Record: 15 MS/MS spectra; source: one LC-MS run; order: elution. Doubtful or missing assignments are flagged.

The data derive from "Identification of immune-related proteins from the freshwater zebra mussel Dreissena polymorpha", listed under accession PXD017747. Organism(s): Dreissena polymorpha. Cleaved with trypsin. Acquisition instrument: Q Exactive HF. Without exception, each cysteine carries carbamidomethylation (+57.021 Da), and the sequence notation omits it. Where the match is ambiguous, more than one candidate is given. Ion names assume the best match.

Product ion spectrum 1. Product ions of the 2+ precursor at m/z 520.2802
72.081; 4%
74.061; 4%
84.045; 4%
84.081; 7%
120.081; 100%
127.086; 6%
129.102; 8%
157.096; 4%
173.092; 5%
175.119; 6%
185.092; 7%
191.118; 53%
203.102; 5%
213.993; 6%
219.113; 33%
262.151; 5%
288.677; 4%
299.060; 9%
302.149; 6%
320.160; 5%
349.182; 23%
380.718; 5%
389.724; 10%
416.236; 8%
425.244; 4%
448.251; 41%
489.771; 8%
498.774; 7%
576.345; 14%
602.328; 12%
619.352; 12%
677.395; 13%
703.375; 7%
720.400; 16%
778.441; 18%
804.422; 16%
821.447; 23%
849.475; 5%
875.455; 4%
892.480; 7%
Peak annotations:
y1 +R	175.119
y2 +S	262.151
y3 +S	349.182
y4 +V	448.251
y5 +K(carb)	619.352
y6 +T	720.400
y7 +T	821.447
y8 +A	892.480
b2 +FA	219.113
b3 +T	320.160
y5-17	602.328
y6-17	703.375
y7-17	804.422
y8-17	875.455
b3-18	302.149
a2	191.118
AT internal	173.092
TT-18 internal	185.092
TT internal	203.102
Imm-V	72.081
Imm-T	74.061
Imm-F	120.081
Candidate: FATTK(carb)VSSR
P(correct): 90%
Chemical formula: C44H74N14O15 | Error: +0.0 ppm | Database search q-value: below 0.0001

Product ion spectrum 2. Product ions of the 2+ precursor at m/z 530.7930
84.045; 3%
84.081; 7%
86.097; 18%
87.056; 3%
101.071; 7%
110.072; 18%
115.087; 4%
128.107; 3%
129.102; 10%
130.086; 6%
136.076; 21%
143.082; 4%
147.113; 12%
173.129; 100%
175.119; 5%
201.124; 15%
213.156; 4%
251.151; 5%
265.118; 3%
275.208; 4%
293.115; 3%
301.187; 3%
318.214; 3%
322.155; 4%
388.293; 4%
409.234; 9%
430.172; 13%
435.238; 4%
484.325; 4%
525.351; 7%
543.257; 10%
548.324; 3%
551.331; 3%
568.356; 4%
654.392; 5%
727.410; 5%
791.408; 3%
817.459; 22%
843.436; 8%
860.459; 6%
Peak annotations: none made
Candidate: no reliable match

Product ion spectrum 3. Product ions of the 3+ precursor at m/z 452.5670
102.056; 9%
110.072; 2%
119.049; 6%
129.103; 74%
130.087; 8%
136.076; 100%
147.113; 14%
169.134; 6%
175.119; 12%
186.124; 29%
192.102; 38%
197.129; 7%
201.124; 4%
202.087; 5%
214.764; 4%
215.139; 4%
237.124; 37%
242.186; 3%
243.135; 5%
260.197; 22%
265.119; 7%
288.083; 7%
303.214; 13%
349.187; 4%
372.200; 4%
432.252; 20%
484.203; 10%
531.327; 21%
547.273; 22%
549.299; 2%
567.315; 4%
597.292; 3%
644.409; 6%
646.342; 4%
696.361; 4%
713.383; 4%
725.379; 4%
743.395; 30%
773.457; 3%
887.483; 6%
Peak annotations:
y1 +K	147.113
y2 +L	260.197
y5 +N(deam)GD	547.273
y6 +V	646.342
y7 +P	743.395
y7^2	372.200
b2 +YT	265.119
y1-18	129.103
y1-17	130.087
y2-18	242.186
y7-18	725.379
a2	237.124
PV-28 internal	169.134
GK internal	186.124
PV internal	197.129
N(deam)GD internal	288.083
YGK internal	349.187
PVN(deam)GD internal	484.203
PVN(deam)GDL internal	597.292
Imm-Y	136.076
Candidate: YTYGKPVN(deam)GDLK
P(correct): 99%
Chemical formula: C62H94N14O20 | Error: +1.7 ppm | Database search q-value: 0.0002

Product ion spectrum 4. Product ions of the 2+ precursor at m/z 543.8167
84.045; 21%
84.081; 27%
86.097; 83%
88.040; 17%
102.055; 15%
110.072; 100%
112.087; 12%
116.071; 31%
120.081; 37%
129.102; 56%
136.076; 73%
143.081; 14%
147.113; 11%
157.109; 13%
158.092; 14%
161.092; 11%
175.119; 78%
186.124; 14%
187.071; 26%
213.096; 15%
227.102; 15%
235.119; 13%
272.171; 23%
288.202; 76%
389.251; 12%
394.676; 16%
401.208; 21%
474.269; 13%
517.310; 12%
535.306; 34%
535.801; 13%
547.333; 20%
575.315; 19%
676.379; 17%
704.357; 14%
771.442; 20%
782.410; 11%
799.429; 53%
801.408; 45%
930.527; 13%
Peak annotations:
y1 +R	175.119
y6	704.357
y8 +LL	930.527
y1-18	157.109
y1-17	158.092
y7-18	799.429
prec-17^2	535.306
Imm-L/I	86.097
Imm-D	88.040
Imm-R-17	112.087
Candidate: RLLTDDVVR
P(correct): 20%
Also possible: AKK(carb)EIGELR (15%); AK(carb)KEIGELR (5%); (carb)-AKKEIGELR (5%)

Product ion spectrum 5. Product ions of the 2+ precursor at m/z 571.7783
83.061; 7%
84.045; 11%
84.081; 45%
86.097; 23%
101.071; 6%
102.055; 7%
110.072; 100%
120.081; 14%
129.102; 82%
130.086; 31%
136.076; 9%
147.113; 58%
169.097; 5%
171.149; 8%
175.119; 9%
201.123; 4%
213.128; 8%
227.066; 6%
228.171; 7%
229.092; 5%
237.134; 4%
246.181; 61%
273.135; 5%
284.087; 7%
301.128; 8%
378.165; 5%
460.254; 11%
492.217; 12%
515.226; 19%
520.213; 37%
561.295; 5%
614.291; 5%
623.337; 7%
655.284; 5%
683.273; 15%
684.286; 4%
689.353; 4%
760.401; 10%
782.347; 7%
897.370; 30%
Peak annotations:
y1 +K	147.113
y2 +V	246.181
y5 +YVD	623.337
y6 +H	760.401
b2 +EN(-nh3)	227.066
b3 +G	284.087
b5 +VH	520.213
b6 +Y	683.273
b7 +V	782.347
b8 +D	897.370
y1-18	129.102
y1-17	130.086
y2-18	228.171
a1	102.055
a5	492.217
a6	655.284
VH internal	237.134
HY-28 internal	273.135
HY internal	301.128
YVD internal	378.165
HYVD internal	515.226
Imm-E-18	84.045
Imm-K-17	84.081
Imm-H	110.072
Imm-Y	136.076
Candidate: EN(-nh3)GVHYVDVK
P(correct): 70%

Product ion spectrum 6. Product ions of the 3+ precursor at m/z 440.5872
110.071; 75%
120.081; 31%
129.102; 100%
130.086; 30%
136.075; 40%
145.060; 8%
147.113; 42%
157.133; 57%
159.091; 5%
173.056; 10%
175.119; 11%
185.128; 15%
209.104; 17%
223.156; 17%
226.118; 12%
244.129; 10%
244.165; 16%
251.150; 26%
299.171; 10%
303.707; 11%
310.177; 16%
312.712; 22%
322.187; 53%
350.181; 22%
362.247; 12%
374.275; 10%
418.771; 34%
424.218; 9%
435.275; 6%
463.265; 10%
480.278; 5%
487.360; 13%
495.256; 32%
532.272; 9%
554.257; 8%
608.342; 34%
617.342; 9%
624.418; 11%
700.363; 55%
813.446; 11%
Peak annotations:
y1 +K	147.113
y5	532.272
y7 +PA	700.363
y8 +L	813.446
b2 +AL	185.128
y1-18	129.102
y1-17	130.086
a2	157.133
PAG internal	226.118
LAH internal	322.187
PAGEQA internal	554.257
Imm-H	110.071
Candidate: ALLAHLPAGEQAK at M+1
P(correct): 90%
Chemical formula: C59H99N17O17 | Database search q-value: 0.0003

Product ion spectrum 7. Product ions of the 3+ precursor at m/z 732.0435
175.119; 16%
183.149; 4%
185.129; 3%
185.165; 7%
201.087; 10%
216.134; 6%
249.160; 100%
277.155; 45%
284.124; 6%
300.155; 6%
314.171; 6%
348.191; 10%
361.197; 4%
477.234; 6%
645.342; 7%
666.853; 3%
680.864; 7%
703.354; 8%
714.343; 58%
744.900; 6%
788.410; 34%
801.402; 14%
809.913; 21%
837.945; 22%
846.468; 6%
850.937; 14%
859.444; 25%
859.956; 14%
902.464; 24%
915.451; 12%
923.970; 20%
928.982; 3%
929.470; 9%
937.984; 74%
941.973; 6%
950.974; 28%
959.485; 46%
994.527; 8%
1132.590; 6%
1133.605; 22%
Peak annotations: none made
Candidate: no confident match

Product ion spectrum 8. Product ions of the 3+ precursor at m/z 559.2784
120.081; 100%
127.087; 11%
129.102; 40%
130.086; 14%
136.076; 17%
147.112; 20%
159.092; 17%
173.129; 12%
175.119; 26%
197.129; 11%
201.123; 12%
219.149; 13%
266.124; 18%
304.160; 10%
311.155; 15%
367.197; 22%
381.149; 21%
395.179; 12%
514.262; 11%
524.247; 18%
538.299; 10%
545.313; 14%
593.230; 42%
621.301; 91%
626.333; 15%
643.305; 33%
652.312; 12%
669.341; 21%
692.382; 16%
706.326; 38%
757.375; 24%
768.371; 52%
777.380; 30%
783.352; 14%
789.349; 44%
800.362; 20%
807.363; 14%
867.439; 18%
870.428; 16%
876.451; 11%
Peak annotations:
y1 +K	147.112
y3 +GY	367.197
y4 +K(carb)	538.299
y5 +M	669.341
b7	777.380
b8 +V	876.451
y1-18	129.102
y1-17	130.086
y5-17	652.312
y6-17	783.352
Imm-F	120.081
Imm-Y	136.076
Candidate: KFEETAAVMMK(carb)GYK
P(correct): 40%

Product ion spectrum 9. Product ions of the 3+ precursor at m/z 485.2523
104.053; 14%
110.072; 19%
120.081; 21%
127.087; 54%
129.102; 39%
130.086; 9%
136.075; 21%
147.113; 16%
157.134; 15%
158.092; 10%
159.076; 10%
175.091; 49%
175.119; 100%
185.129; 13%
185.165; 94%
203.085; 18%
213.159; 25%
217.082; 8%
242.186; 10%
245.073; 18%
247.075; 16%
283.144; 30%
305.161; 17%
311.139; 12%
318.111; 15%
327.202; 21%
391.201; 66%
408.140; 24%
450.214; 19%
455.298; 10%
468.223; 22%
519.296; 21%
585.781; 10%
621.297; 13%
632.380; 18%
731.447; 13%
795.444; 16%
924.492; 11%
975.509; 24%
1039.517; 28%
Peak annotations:
y1 +K	147.113
y5	632.380
y6 +Y	795.444
y7 +E	924.492
y8 +D	1039.517
y9^2 +M	585.781
y10^2 +A	621.297
b2 +VL	213.159
y1-18	129.102
y1-17	130.086
y2-18	242.186
y6-64	731.447
y8-64	975.509
a2	185.165
AMD internal	318.111
DEY internal	408.140
Imm-M	104.053
Imm-Y	136.075
Candidate: VLAMDEYM(ox)KPIK
P(correct): 75%

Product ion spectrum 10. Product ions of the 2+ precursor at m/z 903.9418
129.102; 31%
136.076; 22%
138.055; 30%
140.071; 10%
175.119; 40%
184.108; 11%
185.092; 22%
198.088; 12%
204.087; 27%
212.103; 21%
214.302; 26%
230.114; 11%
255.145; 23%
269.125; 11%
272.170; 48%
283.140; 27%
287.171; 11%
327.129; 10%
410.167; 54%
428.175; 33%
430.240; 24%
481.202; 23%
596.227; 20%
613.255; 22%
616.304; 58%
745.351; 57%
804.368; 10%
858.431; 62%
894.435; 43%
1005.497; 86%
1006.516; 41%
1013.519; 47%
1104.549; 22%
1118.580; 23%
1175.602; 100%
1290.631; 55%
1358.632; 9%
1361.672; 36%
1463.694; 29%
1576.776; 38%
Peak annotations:
y1 +R	175.119
y2 +P	272.170
y4 +GT	430.240
y6 +GE	616.304
y7 +E	745.351
y8 +I	858.431
y9 +F	1005.497
y10 +L	1118.580
y11 +G	1175.602
y12 +D	1290.631
y13 +A	1361.672
y16 +GGT	1576.776
b2 +QT	230.114
y2-17	255.145
b2-18	212.103
b3-18	269.125
b4-17	327.129
b5-17	428.175
b7-18	613.255
b14-18	1358.632
prec-18^2	894.435
Candidate: QTGGTADGLFIEGEGTPR at M+1
P(correct): 99%
Chemical formula: C76H120N22O29 | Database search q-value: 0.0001

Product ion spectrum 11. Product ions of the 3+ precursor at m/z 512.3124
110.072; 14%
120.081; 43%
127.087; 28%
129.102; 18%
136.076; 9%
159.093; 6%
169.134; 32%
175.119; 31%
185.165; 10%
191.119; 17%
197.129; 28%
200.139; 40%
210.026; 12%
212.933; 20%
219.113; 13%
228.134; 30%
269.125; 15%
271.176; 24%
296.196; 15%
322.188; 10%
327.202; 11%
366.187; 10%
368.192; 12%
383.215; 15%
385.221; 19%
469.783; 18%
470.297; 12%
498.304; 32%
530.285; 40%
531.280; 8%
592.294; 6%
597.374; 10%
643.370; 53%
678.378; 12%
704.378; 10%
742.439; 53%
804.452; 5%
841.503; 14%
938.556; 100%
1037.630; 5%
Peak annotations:
y1 +R	175.119
y3 +HA	383.215
y4 +F	530.285
y5 +L	643.370
y5^2	322.188
y6 +V	742.439
y7 +V	841.503
y8 +P	938.556
y8^2	469.783
y9 +V	1037.630
b2 +VK(carb)	271.176
b3 +N	385.221
b4 +I	498.304
b5 +V	597.374
y3-17	366.187
b2-18^2	127.087
b3-17	368.192
VP-28 internal	169.134
VP internal	197.129
NI-28 internal	200.139
NI internal	228.134
VPV internal	296.196
NIV internal	327.202
Imm-H	110.072
Imm-F	120.081
Candidate: VK(carb)NIVPVVLFHAR
P(correct): 55%
Also possible: (carb)-VKNIVPVVLFHAR (35%)
Localization is not certain.

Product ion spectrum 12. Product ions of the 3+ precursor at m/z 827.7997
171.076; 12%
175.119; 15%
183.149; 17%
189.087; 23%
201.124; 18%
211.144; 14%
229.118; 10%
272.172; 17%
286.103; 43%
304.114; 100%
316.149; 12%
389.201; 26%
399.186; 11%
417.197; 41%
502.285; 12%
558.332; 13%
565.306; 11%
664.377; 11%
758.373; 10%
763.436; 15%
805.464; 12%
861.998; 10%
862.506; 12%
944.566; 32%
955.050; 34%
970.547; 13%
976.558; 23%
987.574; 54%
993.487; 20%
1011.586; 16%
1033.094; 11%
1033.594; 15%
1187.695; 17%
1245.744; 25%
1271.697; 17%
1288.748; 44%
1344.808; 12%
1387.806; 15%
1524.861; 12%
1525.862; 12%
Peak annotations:
y8	987.574
y10 +SL	1187.695
y11 +T	1288.748
y12 +V	1387.806
y13 +H	1524.861
y17^2	976.558
y18^2 +L	1033.094
b2 +TS	189.087
b3 +D	304.114
b4 +L	417.197
y8-17	970.547
b2-18	171.076
b3-18	286.103
b4-18	399.186
a4	389.201
LP-28 internal	183.149
LS internal	201.124
LP internal	211.144
DL internal	229.118
SDL internal	316.149
y18^2 13C	1033.594
y13 13C	1525.862
Candidate: TSDLLSVLQHVTSLPYRPGVK(carb)K
P(correct): 40%

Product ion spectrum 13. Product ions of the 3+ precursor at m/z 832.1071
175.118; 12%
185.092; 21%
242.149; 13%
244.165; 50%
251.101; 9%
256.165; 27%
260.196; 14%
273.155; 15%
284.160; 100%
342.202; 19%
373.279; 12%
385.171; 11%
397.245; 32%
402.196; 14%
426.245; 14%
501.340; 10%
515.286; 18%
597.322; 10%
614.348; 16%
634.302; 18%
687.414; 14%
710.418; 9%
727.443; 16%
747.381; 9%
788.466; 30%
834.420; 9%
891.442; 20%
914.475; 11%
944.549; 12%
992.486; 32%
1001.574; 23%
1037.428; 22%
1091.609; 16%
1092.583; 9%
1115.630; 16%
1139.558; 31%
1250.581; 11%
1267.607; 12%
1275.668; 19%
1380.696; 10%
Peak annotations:
y2 +LK	260.196
y3 +L	373.279
y4 +Q	501.340
y5 +W	687.414
y6 +T	788.466
y8 +GV	944.549
y9 +G	1001.574
y10 +N	1115.630
y11 +C	1275.668
b2 +TK(carb)	273.155
b3 +E	402.196
b4 +L	515.286
b5 +V	614.348
b6 +L	727.443
b12^2	747.381
b3-17	385.171
b5-17	597.322
b6-17	710.418
ELV internal	342.202
Candidate: TK(carb)ELVLLDYTCNGGVTWQLLK
P(correct): 85%
Chemical formula: C112H180N28O34S | Error: +2.3 ppm

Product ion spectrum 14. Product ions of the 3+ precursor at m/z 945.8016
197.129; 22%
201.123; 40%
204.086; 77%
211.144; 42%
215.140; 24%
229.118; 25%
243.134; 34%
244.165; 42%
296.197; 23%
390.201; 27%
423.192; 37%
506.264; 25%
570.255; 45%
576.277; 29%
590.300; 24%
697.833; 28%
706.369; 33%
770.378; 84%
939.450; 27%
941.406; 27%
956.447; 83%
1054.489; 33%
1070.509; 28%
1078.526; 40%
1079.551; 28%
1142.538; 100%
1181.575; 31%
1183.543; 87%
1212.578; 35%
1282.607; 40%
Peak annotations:
y3 +M(ox)EK	423.192
y4 +F	570.255
y6 +SI	770.378
y7 +W	956.447
y8 +W	1142.538
y20^2	1212.578
b2 +VT	201.123
y4-64	506.264
prec-18^3	939.450
EFL internal	390.201
Candidate: VTPLPGTGHSQEFLEVWWSIFM(ox)EK at M+1
P(correct): 90%
Chemical formula: C133H192N30O37S | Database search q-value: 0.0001

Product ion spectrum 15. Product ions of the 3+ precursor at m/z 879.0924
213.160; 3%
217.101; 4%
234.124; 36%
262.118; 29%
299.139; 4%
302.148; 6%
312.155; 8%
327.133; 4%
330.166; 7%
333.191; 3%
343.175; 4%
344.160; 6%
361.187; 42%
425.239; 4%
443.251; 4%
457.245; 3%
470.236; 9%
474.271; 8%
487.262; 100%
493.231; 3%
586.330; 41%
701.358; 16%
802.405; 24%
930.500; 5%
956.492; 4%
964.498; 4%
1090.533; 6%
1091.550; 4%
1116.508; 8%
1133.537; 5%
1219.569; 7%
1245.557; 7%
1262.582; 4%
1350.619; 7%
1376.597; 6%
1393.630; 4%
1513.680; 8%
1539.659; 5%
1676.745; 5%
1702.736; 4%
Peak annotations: none made
Candidate: none found